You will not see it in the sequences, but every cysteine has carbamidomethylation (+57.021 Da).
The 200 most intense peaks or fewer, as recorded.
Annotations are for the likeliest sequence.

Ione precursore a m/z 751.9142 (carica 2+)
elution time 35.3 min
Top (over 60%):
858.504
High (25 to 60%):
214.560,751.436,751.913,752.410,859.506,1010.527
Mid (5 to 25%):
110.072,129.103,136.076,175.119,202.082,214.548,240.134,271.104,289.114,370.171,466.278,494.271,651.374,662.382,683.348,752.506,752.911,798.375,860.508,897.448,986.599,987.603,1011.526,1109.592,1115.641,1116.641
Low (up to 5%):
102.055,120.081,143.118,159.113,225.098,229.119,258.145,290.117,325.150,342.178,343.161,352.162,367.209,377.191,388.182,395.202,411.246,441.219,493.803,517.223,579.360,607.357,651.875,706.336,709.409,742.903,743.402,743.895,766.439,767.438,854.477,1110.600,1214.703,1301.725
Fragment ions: 175.12: y1; 662.38: y6; 858.50: y8; 986.60: y9; 493.80: y9++; 1115.64: y10; 1214.70: y11; 651.37: y12++; 202.08: b2; 289.11: b3; 388.18: b4; 517.22: b5; 271.10: b3-H2O; 370.17: b4-H2O; 742.90: p-H2O++; 751.91: p++; 229.12: internal VE; 240.13: internal EK-H2O; 258.15: internal EK; 102.06: imm(E); 290.12: b3 13C; 651.88: y12++ 13C; 743.40: p-H2O++ 13C; 752.41: p++ 13C; 752.91: p++ 13C2; 859.51: y8 13C; 860.51: y8 13C2; 987.60: y9 13C; 1116.64: y10 13C
Plausible peptides: {"SNSVEKPVSSILSR": 0.99}
Modified residues: none
Molecular formula: C63H111N19O23
Calculated mass: 1501.8100 Da
Precursor error: +2.5 ppm
Intensity explained: 63%
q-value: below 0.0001
Protein: Ena/VASP-like protein (EVL, Q9UI08)
Residues: 329-342
Neutral mass: 1501.814 Da

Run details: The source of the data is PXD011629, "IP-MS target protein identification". Proteins were subjected to digestion with trypsin. The experiment used HCD for fragmentation.